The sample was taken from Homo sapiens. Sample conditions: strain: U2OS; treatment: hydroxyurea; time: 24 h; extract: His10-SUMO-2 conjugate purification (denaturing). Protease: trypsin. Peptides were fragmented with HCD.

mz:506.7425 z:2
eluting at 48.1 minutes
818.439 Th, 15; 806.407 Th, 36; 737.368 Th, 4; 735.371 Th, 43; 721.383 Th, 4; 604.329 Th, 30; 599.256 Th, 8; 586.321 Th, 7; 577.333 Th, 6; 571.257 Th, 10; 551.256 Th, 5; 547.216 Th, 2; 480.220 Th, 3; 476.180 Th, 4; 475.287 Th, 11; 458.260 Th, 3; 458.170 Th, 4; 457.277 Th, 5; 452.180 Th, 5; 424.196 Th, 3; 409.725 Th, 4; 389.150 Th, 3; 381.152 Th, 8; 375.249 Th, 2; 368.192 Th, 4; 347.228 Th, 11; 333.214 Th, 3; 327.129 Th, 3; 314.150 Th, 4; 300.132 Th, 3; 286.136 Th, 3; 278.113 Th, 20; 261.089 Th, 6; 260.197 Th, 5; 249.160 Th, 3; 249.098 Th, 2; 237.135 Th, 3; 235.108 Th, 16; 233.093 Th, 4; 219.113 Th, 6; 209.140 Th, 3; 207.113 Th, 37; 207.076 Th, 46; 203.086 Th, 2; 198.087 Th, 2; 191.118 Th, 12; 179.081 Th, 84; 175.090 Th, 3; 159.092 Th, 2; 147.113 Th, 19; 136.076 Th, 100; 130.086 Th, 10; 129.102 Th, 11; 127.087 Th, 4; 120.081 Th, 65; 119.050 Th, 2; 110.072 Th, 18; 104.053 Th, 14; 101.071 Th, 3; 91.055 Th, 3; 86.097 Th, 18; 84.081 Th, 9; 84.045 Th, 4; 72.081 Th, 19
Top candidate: [Carbamyl]-YAMEQSIK - confident
PTMs: carbamylation on the N-terminus
Share of listed intensity explained: 63%
Protein's organism: Homo sapiens
Precursor neutral mass: 1011.470 Da
Order not shown by the fragments: none
Peaks accounted for: E-H2O immonium = 84.045, K-NH3 immonium = 84.081, L/I immonium = 86.097, Q immonium = 101.071, M immonium = 104.053, y1-H2O = 129.102, y1-NH3 = 130.086, Y immonium = 136.076, y1 = 147.113, AM-CO internal = 175.090, a1 = 179.081, AM internal = 203.086, b1 = 207.076, ME-CO internal = 233.093, y2 = 260.197, ME internal = 261.089, b2 = 278.113, y3 = 347.228, y6 2+ = 368.192, MEQ internal = 389.150, y4-H2O = 457.277, y4-NH3 = 458.260, y4 = 475.287, MEQS internal = 476.180, y5-H2O = 586.321, y5 = 604.329, y6 = 735.371, y7 = 806.407